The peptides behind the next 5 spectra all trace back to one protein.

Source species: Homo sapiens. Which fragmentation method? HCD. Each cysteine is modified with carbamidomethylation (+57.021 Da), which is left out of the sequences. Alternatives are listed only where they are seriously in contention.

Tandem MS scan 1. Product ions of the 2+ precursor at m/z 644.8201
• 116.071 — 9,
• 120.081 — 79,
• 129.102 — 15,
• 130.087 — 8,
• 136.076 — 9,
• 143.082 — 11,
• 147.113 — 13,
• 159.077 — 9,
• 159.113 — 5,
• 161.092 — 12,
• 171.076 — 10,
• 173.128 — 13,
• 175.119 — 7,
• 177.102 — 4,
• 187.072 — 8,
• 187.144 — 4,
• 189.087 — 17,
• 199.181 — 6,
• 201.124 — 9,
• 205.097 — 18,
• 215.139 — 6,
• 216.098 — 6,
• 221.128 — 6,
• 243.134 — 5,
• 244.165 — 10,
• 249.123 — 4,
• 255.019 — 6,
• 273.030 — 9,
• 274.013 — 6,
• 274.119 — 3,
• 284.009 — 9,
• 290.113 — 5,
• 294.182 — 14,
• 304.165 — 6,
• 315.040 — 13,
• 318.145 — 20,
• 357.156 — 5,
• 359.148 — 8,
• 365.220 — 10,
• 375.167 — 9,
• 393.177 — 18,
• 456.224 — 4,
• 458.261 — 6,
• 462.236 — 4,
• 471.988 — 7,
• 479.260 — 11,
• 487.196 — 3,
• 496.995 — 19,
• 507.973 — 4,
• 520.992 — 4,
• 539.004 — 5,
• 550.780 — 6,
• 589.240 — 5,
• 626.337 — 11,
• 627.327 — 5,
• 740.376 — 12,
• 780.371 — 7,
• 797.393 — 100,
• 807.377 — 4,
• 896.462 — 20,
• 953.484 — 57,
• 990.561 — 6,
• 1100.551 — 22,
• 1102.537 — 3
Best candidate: STFGVGNFNAFK, confident, 99%
Peak assignments: 120.081 [immonium F], 129.102 [y(1)-H2O+], 130.087 [y(1)-NH3+], 147.113 [y(1)+], 161.092 [a(2)+], 171.076 [b(2)-H2O+], 177.102 [int FG-CO], 189.087 [b(2)+], 205.097 [int FG], 221.128 [int TF-CO], 249.123 [int TF], 294.182 [y(2)+], 304.165 [int FGV], 318.145 [b(3)-H2O+], 365.220 [y(3)+], 375.167 [b(4)-H2O+], 393.177 [b(4)+], 462.236 [y(4)-NH3+], 479.260 [y(4)+], 550.780 [y(10)++], 740.376 [y(6)+], 780.371 [y(7)-NH3+], 797.393 [y(7)+], 896.462 [y(8)+], 953.484 [y(9)+], 1100.551 [y(10)+]

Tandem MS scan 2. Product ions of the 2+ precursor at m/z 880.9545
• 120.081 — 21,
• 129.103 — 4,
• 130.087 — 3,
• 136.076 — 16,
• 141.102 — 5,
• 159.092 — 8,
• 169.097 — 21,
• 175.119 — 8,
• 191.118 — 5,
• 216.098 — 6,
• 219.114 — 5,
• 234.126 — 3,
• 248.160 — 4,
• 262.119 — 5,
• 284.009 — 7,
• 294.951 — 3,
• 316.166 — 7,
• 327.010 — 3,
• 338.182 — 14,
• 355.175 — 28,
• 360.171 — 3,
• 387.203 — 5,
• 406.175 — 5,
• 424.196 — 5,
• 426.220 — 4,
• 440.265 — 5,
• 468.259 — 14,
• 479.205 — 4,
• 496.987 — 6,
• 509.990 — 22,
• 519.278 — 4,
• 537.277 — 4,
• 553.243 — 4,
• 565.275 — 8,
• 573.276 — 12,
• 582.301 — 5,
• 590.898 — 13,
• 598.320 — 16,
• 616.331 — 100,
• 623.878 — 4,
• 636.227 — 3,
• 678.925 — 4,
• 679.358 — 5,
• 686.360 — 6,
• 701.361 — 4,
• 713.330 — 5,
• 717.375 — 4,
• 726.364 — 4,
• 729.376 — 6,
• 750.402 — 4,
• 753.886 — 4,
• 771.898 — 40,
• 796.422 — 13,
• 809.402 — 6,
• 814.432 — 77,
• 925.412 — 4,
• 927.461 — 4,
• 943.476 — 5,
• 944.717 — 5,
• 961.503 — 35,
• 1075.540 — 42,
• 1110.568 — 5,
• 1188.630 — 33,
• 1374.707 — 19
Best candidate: FAPAWLNFPTPPSSTK, confident, 99%
Peak assignments: 120.081 [immonium F], 129.103 [y(1)-H2O+], 130.087 [y(1)-NH3+], 141.102 [int AP-CO], 159.092 [immonium W], 169.097 [int AP], 191.118 [a(2)+], 219.114 [b(2)+], 248.160 [y(2)+], 262.119 [int NF], 316.166 [b(3)+], 355.175 [int PAW], 387.203 [b(4)+], 468.259 [int PAWL], 519.278 [y(5)+], 573.276 [b(5)+], 582.301 [int PAWLN], 598.320 [y(6)-H2O+], 616.331 [y(6)+], 686.360 [b(6)+], 717.375 [y(7)+], 729.376 [int PAWLNF], 771.898 [y(14)++], 796.422 [y(8)-H2O+], 814.432 [y(8)+], 943.476 [y(9)-H2O+], 961.503 [y(9)+], 1075.540 [y(10)+], 1188.630 [y(11)+], 1374.707 [y(12)+]

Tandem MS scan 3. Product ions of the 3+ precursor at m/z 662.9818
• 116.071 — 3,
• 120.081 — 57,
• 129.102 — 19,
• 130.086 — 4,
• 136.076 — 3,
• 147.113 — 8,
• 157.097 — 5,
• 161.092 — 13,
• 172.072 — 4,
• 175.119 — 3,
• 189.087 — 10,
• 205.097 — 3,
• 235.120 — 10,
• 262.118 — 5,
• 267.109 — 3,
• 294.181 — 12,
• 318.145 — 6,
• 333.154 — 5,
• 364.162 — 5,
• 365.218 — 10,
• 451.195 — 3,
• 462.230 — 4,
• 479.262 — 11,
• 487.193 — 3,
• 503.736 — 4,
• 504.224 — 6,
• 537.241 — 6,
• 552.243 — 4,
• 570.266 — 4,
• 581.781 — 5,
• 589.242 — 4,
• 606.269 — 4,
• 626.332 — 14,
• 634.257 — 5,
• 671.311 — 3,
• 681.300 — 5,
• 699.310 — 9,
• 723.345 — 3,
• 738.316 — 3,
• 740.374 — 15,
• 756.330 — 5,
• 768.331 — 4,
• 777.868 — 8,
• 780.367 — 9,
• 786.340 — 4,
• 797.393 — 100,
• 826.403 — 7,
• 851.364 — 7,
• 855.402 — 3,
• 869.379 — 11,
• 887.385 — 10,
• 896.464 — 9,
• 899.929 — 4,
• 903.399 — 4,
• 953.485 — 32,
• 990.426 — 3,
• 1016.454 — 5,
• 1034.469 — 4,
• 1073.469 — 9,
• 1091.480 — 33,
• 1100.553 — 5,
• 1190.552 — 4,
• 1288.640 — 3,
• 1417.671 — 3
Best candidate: TSFPHESTFGVGNFNAFK, confident, 99%
Peak assignments: 120.081 [immonium F], 129.102 [y(1)-H2O+], 130.086 [y(1)-NH3+], 147.113 [y(1)+], 157.097 [int GV], 161.092 [a(2)+], 172.072 [int GN], 189.087 [b(2)+], 205.097 [int FG], 235.120 [int PH], 262.118 [int NF], 267.109 [int HE], 294.181 [y(2)+], 318.145 [b(3)-H2O+], 333.154 [int FNA], 364.162 [int PHE], 365.218 [y(3)+], 451.195 [int PHES], 462.230 [y(4)-NH3+], 479.262 [y(4)+], 537.241 [b(10)-H2O++], 552.243 [int PHEST], 570.266 [b(5)+], 626.332 [y(5)+], 671.311 [a(6)+], 699.310 [b(6)+], 723.345 [y(6)-NH3+], 740.374 [y(6)+], 768.331 [b(7)-H2O+], 777.868 [y(14)++], 780.367 [y(7)-NH3+], 786.340 [b(7)+], 797.393 [y(7)+], 826.403 [y(15)++], 869.379 [b(8)-H2O+], 887.385 [b(8)+], 896.464 [y(8)+], 899.929 [y(16)++], 953.485 [y(9)+], 1016.454 [b(9)-H2O+], 1034.469 [b(9)+], 1073.469 [b(10)-H2O+], 1091.480 [b(10)+], 1100.553 [y(10)+], 1190.552 [b(11)+], 1288.640 [y(12)+], 1417.671 [y(13)+]

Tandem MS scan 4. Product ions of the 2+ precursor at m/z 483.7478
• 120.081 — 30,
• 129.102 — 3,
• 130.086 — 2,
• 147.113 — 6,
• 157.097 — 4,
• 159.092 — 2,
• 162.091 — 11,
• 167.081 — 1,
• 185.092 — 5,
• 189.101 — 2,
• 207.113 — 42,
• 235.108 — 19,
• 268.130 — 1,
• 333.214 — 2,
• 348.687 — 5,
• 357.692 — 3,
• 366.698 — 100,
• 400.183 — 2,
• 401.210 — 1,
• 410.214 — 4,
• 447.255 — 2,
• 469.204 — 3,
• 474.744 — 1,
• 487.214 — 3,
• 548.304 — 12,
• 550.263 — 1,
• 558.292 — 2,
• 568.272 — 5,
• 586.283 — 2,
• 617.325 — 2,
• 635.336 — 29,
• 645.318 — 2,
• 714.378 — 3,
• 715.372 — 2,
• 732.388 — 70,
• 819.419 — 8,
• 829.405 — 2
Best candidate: FSPSTNSVK, confident, 99%
Peak assignments: 120.081 [immonium F], 129.102 [y(1)-H2O+], 130.086 [y(1)-NH3+], 147.113 [y(1)+], 157.097 [int SP-CO], 167.081 [int SP-H2O], 185.092 [int SP], 207.113 [a(2)+], 235.108 [b(2)+], 333.214 [y(3)+], 357.692 [y(7)-H2O++], 366.698 [y(7)++], 400.183 [int PSTN], 401.210 [y(8)-H2O++], 410.214 [y(8)++], 447.255 [y(4)+], 474.744 [prec-H2O++], 487.214 [int PSTNS], 548.304 [y(5)+], 586.283 [int PSTNSV], 617.325 [y(6)-H2O+], 635.336 [y(6)+], 714.378 [y(7)-H2O+], 732.388 [y(7)+], 819.419 [y(8)+]

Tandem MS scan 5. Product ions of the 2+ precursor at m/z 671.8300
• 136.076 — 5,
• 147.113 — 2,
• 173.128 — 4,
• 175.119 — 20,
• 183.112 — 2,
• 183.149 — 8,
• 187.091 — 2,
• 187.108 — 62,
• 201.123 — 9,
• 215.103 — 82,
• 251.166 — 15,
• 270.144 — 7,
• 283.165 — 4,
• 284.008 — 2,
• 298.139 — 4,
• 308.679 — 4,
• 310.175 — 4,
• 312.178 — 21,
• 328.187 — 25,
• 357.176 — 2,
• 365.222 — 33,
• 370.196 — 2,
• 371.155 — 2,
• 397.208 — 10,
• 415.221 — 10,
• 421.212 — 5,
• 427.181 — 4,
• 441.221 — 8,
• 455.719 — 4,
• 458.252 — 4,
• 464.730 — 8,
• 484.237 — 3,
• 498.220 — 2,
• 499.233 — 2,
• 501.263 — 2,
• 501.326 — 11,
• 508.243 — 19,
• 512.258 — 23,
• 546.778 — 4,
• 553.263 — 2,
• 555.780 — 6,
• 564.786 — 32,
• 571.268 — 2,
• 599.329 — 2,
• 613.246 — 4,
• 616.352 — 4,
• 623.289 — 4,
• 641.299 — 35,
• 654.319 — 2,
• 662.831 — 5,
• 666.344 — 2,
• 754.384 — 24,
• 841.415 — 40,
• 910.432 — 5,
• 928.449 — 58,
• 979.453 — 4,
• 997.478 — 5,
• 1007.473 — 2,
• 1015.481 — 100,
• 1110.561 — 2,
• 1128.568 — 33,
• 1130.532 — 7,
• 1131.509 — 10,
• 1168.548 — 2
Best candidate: DVLSSSLEAEHR, probable, 90%
Peak assignments: 173.128 [int LS-CO], 175.119 [y(1)+], 183.112 [int LS-H2O], 187.108 [a(2)+], 201.123 [int LS], 215.103 [b(2)+], 310.175 [b(3)-H2O+], 312.178 [y(2)+], 328.187 [b(3)+], 397.208 [b(4)-H2O+], 415.221 [b(4)+], 421.212 [y(7)++], 441.221 [y(3)+], 455.719 [y(8)-H2O++], 464.730 [y(8)++], 484.237 [b(5)-H2O+], 508.243 [y(9)++], 512.258 [y(4)+], 555.780 [y(10)-H2O++], 564.786 [y(10)++], 571.268 [b(6)-H2O+], 623.289 [y(5)-H2O+], 641.299 [y(5)+], 662.831 [prec-H2O++], 754.384 [y(6)+], 841.415 [y(7)+], 910.432 [y(8)-H2O+], 928.449 [y(8)+], 997.478 [y(9)-H2O+], 1015.481 [y(9)+], 1110.561 [y(10)-H2O+], 1128.568 [y(10)+], 1168.548 [b(11)+]

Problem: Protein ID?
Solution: Vasculin (GPBP1, Q86WP2).

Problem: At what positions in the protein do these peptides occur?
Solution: FAPAWLNFPTPPSSTK (6-21), TSFPHESTFGVGNFNAFK (236-253), STFGVGNFNAFK (242-253), FSPSTNSVK (259-267), DVLSSSLEAEHR (376-387).

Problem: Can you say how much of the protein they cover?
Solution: Coverage: 55 of 473 residues, 12%.